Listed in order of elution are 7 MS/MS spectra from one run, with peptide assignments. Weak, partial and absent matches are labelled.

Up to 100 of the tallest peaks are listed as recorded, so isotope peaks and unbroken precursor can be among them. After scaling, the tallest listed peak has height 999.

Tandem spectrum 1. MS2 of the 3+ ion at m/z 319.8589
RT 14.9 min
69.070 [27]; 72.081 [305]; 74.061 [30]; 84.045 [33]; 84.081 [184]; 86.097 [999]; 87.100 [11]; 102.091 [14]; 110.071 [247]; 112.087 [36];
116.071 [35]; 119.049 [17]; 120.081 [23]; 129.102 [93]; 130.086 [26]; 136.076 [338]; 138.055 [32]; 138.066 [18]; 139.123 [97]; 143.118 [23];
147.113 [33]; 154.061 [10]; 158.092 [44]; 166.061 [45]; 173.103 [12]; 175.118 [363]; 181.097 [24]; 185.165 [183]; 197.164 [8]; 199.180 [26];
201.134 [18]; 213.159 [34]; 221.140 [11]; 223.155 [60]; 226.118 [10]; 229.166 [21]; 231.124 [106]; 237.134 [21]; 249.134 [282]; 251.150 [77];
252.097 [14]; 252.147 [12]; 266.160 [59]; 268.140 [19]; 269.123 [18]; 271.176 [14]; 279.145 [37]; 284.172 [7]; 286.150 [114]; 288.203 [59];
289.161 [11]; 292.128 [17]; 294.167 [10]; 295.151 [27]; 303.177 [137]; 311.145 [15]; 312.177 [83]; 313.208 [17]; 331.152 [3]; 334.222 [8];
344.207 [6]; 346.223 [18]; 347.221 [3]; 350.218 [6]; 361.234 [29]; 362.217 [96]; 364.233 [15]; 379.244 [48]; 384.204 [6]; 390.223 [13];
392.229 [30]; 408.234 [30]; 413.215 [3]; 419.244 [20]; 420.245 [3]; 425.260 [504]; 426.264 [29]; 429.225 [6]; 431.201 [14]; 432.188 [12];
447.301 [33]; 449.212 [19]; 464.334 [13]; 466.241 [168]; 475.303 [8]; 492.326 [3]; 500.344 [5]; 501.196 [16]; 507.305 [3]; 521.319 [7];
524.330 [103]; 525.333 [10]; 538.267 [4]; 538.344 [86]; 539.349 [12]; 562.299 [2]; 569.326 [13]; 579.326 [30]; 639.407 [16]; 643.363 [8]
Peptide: KHILYQR (confidence 99%)
PTMs: none
Explained intensity: 57%
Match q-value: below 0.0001
Neutral mass: 956.555 Da
Fragment matches:
  84.045 Imm-Q-NH3
  84.081 Imm-K-NH3
  86.097 Imm-L/I
  87.100 Imm-L/I iso1
  110.071 Imm-H
  112.087 Imm-R-NH3
  136.076 Imm-Y
  158.092 y1-NH3
  175.118 y1
  223.155 int HI-CO
  249.134 b2-NH3
  251.150 int HI
  266.160 b2
  286.150 y2-NH3
  292.128 int YQ
  303.177 y2
  361.234 b3-H2O
  362.217 b3-NH3
  364.233 int HIL
  379.244 b3
  392.229 b6^2
  449.212 y3-NH3
  464.334 a4
  466.241 y3
  475.303 b4-NH3
  492.326 b4
  562.299 y4-NH3
  579.326 y4

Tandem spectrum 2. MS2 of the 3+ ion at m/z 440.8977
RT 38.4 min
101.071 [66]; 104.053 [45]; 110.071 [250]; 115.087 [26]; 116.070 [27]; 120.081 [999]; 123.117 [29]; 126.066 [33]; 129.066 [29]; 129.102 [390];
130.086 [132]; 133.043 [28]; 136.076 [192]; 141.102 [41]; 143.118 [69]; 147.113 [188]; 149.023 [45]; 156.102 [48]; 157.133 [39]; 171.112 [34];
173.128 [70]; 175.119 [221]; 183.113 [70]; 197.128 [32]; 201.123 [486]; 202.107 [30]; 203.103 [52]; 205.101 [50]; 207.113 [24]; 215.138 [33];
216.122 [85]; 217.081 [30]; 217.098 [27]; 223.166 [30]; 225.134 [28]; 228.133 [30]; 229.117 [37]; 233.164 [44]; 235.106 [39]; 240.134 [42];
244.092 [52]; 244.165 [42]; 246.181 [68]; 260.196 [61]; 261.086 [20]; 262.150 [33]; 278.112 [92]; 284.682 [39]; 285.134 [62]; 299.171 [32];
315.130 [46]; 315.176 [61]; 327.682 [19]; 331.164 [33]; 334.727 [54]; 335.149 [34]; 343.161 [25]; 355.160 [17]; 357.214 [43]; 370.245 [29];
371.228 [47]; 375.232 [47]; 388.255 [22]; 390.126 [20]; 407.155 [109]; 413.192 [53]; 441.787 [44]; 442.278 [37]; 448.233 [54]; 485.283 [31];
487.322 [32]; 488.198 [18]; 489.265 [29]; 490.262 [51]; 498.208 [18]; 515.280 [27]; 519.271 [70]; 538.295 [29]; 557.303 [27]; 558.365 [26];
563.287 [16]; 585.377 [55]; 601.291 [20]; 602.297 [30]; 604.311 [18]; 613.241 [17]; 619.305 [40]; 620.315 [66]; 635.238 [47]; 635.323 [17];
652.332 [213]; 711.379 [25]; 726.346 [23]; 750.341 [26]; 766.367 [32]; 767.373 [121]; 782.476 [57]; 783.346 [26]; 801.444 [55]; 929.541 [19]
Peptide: FDEKDQAVQLK (confidence 99%)
PTMs: none
Explained intensity: 33%
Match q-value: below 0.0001
Neutral mass: 1319.671 Da
Fragment matches:
  101.071 Imm-Q
  120.081 Imm-F
  129.102 y1-H2O
  130.086 y1-NH3
  147.113 y1
  235.106 a2
  244.165 y4^2
  260.196 y2
  299.171 int QAV
  315.130 int DQA
  370.245 y3-H2O
  371.228 y3-NH3
  388.255 y3
  487.322 y4
  488.198 int DEKD
  558.365 y5
  801.444 y7
  929.541 y8

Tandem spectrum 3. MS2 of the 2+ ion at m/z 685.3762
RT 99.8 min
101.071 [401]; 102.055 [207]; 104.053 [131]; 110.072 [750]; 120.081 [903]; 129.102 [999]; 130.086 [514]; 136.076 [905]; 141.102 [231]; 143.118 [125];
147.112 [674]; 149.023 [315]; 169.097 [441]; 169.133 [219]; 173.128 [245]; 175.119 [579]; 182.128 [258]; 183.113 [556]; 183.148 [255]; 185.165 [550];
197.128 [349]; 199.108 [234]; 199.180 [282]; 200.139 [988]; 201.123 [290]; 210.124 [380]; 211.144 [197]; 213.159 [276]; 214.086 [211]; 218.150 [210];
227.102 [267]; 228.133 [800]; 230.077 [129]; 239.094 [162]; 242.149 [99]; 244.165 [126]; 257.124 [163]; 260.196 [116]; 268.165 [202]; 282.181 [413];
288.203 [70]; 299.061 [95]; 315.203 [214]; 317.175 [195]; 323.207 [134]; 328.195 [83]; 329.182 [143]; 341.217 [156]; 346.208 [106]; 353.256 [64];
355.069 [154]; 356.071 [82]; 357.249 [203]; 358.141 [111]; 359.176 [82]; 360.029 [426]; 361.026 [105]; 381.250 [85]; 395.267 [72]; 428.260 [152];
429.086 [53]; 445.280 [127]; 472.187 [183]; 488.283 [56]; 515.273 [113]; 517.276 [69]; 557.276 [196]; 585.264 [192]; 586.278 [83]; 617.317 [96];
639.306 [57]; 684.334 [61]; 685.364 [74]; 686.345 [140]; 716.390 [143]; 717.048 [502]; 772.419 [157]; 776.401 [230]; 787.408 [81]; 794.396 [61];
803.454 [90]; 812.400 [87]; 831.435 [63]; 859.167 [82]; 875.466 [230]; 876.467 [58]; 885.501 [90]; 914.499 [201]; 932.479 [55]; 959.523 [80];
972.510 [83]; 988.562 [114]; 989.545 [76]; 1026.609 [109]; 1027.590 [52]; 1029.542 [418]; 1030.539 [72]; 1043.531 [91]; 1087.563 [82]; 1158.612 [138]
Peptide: QVIPEMNLVQAK (confidence 99%)
PTMs: none
Explained intensity: 34%
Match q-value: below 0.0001
Neutral mass: 1368.738 Da
Fragment matches:
  101.071 a1
  102.055 Imm-E
  104.053 Imm-M
  129.102 y1-H2O
  130.086 y1-NH3
  147.112 y1
  200.139 a2
  201.123 y2-NH3
  210.124 b2-H2O
  218.150 y2
  228.133 b2
  323.207 b3-H2O
  328.195 y6-NH3^2
  329.182 y3-NH3
  341.217 b3
  346.208 y3
  358.141 int PEM
  359.176 int MNL
  445.280 y4
  472.187 int PEMN
  515.273 y9^2
  684.334 int PEMNLV
  794.396 b7-H2O
  803.454 y7
  812.400 b7
  932.479 y8
  1029.542 y9
  1030.539 y9 iso1

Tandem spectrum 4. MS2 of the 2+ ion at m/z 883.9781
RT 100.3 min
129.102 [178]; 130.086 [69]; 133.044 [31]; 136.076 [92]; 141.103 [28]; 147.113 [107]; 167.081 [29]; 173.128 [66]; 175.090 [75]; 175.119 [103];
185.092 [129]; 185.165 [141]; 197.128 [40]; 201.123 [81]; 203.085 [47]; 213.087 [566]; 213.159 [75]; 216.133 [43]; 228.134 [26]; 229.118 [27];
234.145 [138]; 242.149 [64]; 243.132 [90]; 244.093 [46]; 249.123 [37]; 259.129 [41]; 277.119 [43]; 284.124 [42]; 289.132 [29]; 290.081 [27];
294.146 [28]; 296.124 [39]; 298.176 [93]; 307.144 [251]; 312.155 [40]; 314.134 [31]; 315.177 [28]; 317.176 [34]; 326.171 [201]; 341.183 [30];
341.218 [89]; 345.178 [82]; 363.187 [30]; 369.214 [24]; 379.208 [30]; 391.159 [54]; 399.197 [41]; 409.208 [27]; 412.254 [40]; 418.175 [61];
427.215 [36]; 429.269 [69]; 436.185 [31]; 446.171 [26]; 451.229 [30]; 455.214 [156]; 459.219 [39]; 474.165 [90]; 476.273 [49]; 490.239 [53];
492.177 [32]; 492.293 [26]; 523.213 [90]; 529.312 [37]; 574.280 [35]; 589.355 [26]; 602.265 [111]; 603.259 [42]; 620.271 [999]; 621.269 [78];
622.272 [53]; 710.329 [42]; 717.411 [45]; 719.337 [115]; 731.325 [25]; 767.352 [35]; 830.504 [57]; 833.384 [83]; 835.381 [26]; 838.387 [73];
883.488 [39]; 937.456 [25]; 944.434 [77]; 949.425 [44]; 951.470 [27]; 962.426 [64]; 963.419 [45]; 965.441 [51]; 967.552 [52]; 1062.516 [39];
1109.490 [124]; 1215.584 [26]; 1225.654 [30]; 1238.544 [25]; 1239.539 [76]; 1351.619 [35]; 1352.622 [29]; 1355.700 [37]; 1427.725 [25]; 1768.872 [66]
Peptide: VIQAMEQHLQILESK (confidence 99%)
PTMs: none
Explained intensity: 18%
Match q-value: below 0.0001
Neutral mass: 1765.942 Da
Fragment matches:
  129.102 y1-H2O
  130.086 y1-NH3
  147.113 y1
  185.165 a2
  213.159 b2
  216.133 y2-H2O
  234.145 y2
  341.218 b3
  345.178 y3-H2O
  363.187 y3
  412.254 b4
  476.273 y4
  589.355 y5
  717.411 y6
  830.504 y7
  937.456 b8
  967.552 y8
  1355.700 y11
Further peaks fit a co-eluting peptide: MAPDIEFENVPSEC[+57.0215]K (2+, m/z 883.39): b2 203.085, y2 307.144, y3 436.185, y5 620.271, y6 719.337, y7 833.384, y8 962.426, y9 1109.490, y11 1351.619

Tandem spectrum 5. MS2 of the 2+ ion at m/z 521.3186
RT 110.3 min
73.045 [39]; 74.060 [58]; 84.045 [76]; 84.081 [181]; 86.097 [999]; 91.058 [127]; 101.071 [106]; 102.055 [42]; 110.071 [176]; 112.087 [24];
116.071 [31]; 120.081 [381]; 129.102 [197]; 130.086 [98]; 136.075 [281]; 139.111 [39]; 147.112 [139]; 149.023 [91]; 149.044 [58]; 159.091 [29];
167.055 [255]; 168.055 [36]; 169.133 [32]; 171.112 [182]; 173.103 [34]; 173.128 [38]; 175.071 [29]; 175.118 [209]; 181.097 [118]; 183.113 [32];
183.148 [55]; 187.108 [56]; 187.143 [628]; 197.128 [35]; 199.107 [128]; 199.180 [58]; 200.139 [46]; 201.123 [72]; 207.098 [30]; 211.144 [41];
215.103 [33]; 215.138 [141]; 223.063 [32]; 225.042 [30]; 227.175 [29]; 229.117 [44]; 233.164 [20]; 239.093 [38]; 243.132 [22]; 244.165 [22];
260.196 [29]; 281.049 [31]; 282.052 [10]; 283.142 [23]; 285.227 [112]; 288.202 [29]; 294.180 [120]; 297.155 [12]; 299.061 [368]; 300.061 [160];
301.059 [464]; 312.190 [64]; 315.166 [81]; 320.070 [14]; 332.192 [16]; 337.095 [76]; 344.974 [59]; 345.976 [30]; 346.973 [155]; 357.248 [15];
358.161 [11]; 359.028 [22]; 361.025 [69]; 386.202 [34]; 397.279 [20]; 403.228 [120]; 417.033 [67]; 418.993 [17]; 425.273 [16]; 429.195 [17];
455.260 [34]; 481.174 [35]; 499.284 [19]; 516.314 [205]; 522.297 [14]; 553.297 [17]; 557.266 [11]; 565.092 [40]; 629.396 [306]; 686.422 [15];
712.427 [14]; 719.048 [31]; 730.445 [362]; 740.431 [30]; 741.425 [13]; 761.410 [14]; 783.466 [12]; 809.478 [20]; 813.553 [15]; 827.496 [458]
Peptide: TLPLITDLR (confidence 80%) or TLPLTIDLR (confidence 20%)
Neutral mass: 1040.623 Da
Fragment matches (top candidate):
  74.060 a1
  86.097 Imm-L/I
  112.087 Imm-R-NH3
  175.118 y1
  187.143 a2
  197.128 b2-H2O
  215.138 b2
  288.202 y2
  294.180 b3-H2O
  312.190 b3
  386.202 y3-NH3
  397.279 a4
  403.228 y3
  425.273 b4
  712.427 y6-H2O
  730.445 y6
  809.478 y7-H2O
  827.496 y7

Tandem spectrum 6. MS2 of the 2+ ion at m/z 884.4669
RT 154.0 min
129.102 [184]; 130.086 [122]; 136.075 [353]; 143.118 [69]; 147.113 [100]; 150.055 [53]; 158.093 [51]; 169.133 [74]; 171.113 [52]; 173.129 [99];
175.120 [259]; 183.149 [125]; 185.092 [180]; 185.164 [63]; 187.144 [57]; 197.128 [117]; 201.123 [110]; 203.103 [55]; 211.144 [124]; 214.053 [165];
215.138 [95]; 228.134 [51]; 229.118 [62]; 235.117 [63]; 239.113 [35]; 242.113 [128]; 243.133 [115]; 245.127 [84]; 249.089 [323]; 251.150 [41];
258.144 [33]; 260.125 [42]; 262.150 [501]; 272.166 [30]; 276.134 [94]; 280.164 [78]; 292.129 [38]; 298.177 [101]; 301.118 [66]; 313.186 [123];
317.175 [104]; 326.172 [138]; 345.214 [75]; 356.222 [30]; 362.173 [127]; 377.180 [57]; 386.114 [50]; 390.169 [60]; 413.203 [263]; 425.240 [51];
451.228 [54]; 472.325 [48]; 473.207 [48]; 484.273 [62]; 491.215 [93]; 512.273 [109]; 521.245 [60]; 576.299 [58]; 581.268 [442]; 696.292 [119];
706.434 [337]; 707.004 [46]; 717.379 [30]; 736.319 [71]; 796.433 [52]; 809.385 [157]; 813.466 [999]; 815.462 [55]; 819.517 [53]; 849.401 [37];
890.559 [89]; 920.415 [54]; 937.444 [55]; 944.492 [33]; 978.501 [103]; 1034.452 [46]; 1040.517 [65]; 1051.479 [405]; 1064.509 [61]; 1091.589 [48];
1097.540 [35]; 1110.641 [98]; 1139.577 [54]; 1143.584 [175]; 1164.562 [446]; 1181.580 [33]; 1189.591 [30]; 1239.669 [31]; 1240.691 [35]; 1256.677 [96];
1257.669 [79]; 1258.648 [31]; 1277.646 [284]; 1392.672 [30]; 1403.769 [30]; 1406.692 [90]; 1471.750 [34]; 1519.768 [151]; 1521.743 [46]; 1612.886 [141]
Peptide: SPLDVINTDPSPLMIR (confidence 99%)
PTMs: none
Explained intensity: 23%
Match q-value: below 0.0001
Neutral mass: 1766.919 Da
Fragment matches:
  158.093 y1-NH3
  175.120 y1
  185.092 b2
  280.164 b3-H2O
  298.177 b3
  326.172 int PLD
  413.203 b4
  425.240 int PLDV
  512.273 b5
  796.433 y7-NH3
  813.466 y7
  1143.584 y10
  1256.677 y11

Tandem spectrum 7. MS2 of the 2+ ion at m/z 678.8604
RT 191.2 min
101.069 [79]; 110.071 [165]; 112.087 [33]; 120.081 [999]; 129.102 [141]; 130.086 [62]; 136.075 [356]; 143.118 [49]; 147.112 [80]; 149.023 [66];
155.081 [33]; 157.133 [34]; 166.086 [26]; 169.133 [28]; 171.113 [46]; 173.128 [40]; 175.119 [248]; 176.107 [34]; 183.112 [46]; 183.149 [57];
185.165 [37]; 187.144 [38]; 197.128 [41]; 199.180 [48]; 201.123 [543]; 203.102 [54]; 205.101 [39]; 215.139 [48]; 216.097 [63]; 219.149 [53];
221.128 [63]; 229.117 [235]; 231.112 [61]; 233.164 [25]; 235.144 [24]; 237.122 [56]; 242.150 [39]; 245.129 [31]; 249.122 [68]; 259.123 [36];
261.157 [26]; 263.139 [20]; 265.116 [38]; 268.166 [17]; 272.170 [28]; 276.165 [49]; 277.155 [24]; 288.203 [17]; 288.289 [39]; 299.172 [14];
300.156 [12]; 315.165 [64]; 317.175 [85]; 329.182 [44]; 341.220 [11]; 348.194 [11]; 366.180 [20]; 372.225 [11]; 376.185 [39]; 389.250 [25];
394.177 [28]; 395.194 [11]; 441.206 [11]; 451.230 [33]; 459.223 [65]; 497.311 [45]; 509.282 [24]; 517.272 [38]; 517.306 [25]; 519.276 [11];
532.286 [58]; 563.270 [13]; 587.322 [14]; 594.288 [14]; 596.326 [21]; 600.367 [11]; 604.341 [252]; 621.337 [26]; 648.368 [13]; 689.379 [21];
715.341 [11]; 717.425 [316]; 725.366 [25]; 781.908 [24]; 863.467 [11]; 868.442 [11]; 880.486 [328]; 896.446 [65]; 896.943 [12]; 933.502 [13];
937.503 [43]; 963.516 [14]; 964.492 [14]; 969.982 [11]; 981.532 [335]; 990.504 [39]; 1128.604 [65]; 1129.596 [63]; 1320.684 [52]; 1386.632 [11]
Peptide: DLFTYLSQITR (confidence 99%)
PTMs: none
Explained intensity: 67%
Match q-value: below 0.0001
Neutral mass: 1355.706 Da
Fragment matches:
  101.069 Imm-Q
  112.087 Imm-R-NH3
  120.081 Imm-F
  136.075 Imm-Y
  175.119 y1
  187.144 int IT-CO
  197.128 int IT-H2O
  201.123 a2
  215.139 int IT
  216.097 int SQ
  221.128 int FT-CO
  229.117 b2
  231.112 int FT-H2O
  233.164 int LF-CO
  237.122 int TY-CO
  242.150 int QI
  249.122 int FT
  261.157 int LF
  265.116 int TY
  276.165 y2
  277.155 int YL
  329.182 int LSQ
  348.194 a3
  372.225 y3-NH3
  376.185 b3
  389.250 y3
  459.223 b4-H2O
  517.306 y4
  604.341 y5
  717.425 y6
  863.467 y7-NH3
  880.486 y7
  963.516 y8-H2O
  981.532 y8
  1128.604 y9

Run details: The specimen is from Schistosoma mansoni. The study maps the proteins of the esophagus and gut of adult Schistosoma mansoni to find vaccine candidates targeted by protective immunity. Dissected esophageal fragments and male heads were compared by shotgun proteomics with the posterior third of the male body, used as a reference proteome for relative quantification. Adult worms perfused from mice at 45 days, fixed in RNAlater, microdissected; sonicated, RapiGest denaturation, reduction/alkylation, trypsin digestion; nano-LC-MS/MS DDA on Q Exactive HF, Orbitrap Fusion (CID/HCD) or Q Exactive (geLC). Sample conditions: material: male head; time: adult, 45 days after mouse infection; sex: male. The proteins had been digested by trypsin.